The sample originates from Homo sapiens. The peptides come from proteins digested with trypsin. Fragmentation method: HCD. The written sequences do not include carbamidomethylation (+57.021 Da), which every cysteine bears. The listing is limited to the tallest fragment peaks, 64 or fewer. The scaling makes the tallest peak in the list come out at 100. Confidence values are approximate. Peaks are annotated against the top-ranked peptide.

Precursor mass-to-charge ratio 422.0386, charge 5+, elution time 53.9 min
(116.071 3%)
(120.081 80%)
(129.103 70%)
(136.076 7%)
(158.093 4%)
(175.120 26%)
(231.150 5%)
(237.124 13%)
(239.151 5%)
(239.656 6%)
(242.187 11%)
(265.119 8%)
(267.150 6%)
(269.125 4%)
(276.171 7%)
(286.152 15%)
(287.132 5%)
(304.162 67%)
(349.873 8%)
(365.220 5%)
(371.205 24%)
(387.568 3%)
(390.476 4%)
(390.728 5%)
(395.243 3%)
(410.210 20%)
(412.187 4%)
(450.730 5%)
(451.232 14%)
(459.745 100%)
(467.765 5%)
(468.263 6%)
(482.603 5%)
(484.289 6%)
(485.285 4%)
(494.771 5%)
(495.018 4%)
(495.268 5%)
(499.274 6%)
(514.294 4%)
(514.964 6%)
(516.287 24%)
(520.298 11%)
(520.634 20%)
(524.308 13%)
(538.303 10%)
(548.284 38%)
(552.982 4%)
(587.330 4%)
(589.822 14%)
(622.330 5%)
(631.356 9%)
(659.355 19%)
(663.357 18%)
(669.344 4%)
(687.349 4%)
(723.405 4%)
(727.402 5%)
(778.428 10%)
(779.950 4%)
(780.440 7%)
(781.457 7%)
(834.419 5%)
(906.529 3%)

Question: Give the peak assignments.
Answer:
* 175.120 = y1 +R
* 304.162 = y2 +E
* 451.232 = y3 +F
* 548.284 = y4 +P
* 410.210 = y6++ +RD
* 459.745 = y7++ +V
* 516.287 = y8++ +I
* 589.822 = y9++ +F
* 663.357 = y10++ +F
* 727.402 = y11++ +K
* 622.330 = y14+++ +TYF
* 242.187 = b2 +LK
* 781.457 = b6
* 538.303 = b8++ +FF
* 779.950 = b12++
* 520.298 = b12+++
* 158.093 = y1-NH3
* 286.152 = y2-H2O
* 237.124 = internal TY-CO
* 265.119 = internal TY
* 276.171 = internal FK
* 371.205 = internal VRD
* 412.187 = internal TYF
* 484.289 = internal IVRD
* 120.081 = imm. F
* 136.076 = imm. Y
* 520.634 = b12+++ isotope

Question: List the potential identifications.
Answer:
- LKTYFKFFIVRDPFER, probability 0.99

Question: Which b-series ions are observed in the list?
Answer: b2, b6, b8 and b12.

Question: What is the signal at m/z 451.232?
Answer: m/z 451.232 represents y3, namely the last 3 residues (FER), charge 1+.

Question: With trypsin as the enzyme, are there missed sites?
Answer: No cut occurred after K2, K6 and R11, so the count is 3.